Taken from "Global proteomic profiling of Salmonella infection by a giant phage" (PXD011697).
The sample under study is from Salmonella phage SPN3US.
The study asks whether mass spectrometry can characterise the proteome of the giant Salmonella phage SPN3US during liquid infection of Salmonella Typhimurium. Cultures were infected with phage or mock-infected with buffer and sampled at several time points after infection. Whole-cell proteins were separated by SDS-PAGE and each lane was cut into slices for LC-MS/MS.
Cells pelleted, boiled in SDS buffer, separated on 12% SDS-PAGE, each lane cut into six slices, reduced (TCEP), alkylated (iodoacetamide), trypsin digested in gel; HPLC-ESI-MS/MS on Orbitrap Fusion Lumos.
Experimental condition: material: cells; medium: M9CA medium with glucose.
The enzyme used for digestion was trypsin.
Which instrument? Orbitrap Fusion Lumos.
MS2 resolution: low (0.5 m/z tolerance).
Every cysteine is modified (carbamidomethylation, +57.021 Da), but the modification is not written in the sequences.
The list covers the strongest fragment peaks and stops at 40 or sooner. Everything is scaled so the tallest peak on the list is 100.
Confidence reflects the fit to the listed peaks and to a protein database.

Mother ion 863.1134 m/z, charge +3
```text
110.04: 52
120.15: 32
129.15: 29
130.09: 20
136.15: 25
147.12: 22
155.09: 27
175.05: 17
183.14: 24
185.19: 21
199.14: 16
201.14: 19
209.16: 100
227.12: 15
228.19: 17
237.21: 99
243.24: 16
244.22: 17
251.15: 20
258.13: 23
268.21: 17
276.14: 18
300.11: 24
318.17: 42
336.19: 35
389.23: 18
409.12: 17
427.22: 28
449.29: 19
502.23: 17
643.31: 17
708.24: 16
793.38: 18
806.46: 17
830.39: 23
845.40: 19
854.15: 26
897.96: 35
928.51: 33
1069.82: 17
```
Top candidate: HVVITGGEPCIHDLMPLTDLLEK (probable, 90%)
Modifications: only the fixed ones | Elemental formula: C114H187N29O35S2 | Monoisotopic mass: 2586.3186 Da | Intensity explained: 56% | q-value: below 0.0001 | Stretches of unproven order: H1-V2, T5-E8, P9-D13, L14-M15, P16-D19
Matched peaks: {"y1 +K": 147.12, "y2 +E": 276.14, "y3 +L": 389.23, "y4 +L": 502.23, "y8": 928.51, "y15 2+": 897.96, "b2 +HV": 237.21, "b3 +V": 336.19, "b4 +I": 449.29, "b8": 793.38, "b13 2+": 708.24, "b15 2+ +LM": 830.39, "y1-H2O": 129.15, "y2-H2O": 258.13, "b3-H2O": 318.17, "a2": 209.16, "Imm-H": 110.04}